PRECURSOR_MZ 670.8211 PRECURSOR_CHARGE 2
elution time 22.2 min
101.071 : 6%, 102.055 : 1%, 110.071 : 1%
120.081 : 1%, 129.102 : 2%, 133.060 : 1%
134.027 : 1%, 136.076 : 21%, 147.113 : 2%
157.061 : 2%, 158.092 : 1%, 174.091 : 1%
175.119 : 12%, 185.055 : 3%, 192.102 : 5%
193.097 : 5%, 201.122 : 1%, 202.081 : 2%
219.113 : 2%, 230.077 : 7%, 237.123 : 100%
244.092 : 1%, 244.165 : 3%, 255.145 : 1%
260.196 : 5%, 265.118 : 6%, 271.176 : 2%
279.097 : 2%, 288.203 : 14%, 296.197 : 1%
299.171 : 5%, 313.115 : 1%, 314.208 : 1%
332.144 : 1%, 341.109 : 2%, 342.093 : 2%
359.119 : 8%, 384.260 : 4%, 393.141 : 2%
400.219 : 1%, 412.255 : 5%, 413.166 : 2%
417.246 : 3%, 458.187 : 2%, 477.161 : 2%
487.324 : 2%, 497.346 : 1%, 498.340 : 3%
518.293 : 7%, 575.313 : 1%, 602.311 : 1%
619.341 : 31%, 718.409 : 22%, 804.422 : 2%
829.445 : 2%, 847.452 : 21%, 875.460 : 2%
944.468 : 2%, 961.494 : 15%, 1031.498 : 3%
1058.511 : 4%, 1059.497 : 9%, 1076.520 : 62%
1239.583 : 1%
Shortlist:
- TYN[+0.9840]NEVTTEIR: very strong, 99%
Mods: deamidation on N3
Molecular formula: C56H89N15O23
Theoretical neutral mass: 1339.6256 Da
Bond coverage: 10 of 10
Species: Homo sapiens
Measured neutral mass: 1339.628 Da
Stretches of unproven order: none
Interpreted peaks:
m/z 102.055: immonium E
m/z 136.076: immonium Y
m/z 158.092: y1-NH3
m/z 175.119: y1
m/z 201.122: int(VT)
m/z 202.081: int(N[+0.9840]N-CO)
m/z 230.077: int(N[+0.9840]N)
m/z 237.123: a2
m/z 244.092: int(NE)
m/z 265.118: b2
m/z 271.176: y2-NH3
m/z 279.097: int(YN[+0.9840])
m/z 288.203: y2
m/z 332.144: int(TTE)
m/z 341.109: int(N[+0.9840]NE-H2O)
m/z 359.119: int(N[+0.9840]NE)
m/z 393.141: int(YN[+0.9840]N)
m/z 400.219: y3-NH3
m/z 417.246: y3
m/z 458.187: int(N[+0.9840]NEV)
m/z 477.161: b4-NH3
m/z 518.293: y4
m/z 602.311: y5-NH3
m/z 619.341: y5
m/z 718.409: y6
m/z 829.445: y7-H2O
m/z 847.452: y7
m/z 944.468: y8-NH3
m/z 961.494: y8
m/z 1058.511: y9-H2O
m/z 1059.497: y9-NH3
m/z 1076.520: y9
m/z 1239.583: y10

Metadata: The sample was sourced from Homo sapiens. The sample: clinical group: histologically normal; time: adult; material: heart; extract: basic reversed-phase peptide fractionation; method: basic reversed-phase fractionation, LTQ Orbitrap Velos; fraction: 01. Fragmentation was carried out by HCD.